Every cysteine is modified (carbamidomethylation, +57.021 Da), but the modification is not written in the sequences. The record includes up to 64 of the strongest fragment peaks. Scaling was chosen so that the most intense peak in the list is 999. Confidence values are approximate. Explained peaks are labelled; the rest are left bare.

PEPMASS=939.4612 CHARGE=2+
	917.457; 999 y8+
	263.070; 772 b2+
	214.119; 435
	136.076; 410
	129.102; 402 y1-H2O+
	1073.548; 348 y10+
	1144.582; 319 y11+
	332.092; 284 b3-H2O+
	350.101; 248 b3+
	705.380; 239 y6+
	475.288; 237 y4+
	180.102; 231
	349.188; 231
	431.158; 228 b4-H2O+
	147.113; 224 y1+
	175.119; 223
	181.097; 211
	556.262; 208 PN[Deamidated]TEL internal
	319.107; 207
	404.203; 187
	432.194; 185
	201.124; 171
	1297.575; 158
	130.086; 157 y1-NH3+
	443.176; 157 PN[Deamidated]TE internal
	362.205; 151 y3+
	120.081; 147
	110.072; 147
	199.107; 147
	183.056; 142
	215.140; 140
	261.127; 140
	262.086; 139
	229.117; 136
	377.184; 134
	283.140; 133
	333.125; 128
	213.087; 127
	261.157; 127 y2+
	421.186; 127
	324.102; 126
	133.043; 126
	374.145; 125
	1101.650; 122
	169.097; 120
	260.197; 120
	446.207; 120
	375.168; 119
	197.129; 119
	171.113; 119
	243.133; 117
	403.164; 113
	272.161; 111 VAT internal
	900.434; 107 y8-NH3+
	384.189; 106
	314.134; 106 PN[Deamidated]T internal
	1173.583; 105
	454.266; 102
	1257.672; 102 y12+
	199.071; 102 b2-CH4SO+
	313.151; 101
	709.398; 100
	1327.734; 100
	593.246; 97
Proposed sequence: M[Oxidation]DSVATLAGVPN[Deamidated]TELTNK 95%
PTMs: oxidation on M1 and deamidation on N12; Calculated monoisotopic mass: 1876.9088 Da; Precursor error: -0.5 ppm; Explained intensity: 46%; Cleavages seen: 11 of 17; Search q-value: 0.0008; Protein's organism: Spodoptera frugiperda; Measured neutral mass: 1876.908 Da; Order taken from the database: M1-D2, V4-T6, G9-V10, P11-N12, T13-E14

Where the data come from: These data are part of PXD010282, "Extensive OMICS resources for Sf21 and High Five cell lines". Species in the dataset: Spodoptera frugiperda and Trichoplusia ni. Conditions of this sample: strain: Sf21; material: cells; extract: tryptic peptides, high pH reversed-phase prefractionated; method: MaxQuant Andromeda peak list, HCD FTMS. Digest: trypsin. Charge deconvolution was applied to those fragments whose charge was readable.